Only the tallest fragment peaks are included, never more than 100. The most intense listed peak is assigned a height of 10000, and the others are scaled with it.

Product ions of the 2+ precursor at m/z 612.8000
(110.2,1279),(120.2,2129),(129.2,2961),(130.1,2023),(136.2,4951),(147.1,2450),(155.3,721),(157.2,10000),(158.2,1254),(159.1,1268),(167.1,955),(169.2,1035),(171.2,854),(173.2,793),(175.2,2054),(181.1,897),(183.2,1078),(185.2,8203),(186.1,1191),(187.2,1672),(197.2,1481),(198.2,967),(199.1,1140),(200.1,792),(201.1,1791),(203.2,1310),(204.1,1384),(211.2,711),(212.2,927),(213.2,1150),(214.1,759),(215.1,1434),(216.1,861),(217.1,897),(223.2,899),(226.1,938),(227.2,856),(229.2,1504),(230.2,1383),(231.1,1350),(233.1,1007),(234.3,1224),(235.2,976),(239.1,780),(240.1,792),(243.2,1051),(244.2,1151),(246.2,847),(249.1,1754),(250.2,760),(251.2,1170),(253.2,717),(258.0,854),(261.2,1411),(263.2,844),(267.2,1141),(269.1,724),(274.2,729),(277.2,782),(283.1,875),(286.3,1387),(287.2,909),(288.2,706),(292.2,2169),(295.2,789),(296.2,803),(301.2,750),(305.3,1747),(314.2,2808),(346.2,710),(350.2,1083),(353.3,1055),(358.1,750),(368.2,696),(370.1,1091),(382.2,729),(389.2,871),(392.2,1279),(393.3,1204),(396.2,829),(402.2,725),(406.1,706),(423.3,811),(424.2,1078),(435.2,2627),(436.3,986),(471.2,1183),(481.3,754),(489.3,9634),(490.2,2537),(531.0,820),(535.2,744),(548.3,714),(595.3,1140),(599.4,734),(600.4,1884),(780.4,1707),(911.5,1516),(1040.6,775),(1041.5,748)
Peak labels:
  147.1 y1 +K
  204.1 y2 +G
  305.3 y3 +T
  392.2 y4 +S
  489.3 y5 +P
  780.4 y7 +YQ
  911.5 y8 +M
  1040.6 y9 +E
  185.2 b2 +AL
  314.2 b3 +E
  129.2 y1-18
  187.2 y2-17
  599.4 y6-18
  167.1 b2-18
  296.2 b3-18
  157.2 a2
  286.3 a3
  136.2 imm(Y)
  490.2 y5 13C
Shortlist:
- ALEMYQPSTGK [high]
Molecular formula: C53H85N13O18S
Error: -0.1 ppm
Backbone bonds with an ion: 8 of 10
Protein: Dipeptidyl peptidase 3 (412232, A0A7M7TFB4)
Location: 616-626
Species: Apis mellifera

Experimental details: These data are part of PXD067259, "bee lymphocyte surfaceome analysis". The sample is from Apis mellifera. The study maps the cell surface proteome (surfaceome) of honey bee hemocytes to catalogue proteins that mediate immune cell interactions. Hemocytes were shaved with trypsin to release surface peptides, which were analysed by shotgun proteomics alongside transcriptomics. Hemolymph hemocytes pelleted, washed with EDTA-DPBS or EDTA-ABC, cell-surface shaving with trypsin 1 h at 37°C, supernatant further digested 16 h, Omix tip cleanup; nano LC (uPAC column) on Orbitrap Exploris 240, 60 min DDA shotgun. Sample conditions: material: hemocytes; extract: cell-surface tryptic shaving peptides. Digestion enzyme: trypsin. For these measurements the instrument was Orbitrap Exploris 240 and fragmentation was done by HCD. Low-resolution MS/MS; allow 0.5 m/z on fragment masses.